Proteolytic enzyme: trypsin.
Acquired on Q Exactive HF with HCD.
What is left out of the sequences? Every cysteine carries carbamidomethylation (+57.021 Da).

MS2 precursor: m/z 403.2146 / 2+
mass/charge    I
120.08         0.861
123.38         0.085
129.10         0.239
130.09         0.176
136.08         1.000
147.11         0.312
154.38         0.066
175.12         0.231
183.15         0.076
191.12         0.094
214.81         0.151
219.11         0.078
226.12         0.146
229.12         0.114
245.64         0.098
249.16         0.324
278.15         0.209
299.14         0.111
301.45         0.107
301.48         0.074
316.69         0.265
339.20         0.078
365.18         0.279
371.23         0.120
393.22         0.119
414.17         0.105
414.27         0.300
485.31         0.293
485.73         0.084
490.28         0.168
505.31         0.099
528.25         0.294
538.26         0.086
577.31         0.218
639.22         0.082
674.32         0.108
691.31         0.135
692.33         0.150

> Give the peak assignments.
y1 +R 175.12, y3 +AF 393.22, y4^2 +P 245.64, y5 +S 577.31, y6 +D 692.33, b2 +LD 229.12, y6-18 674.32, immonium F 120.08

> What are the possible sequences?
* LDSPAFR	secure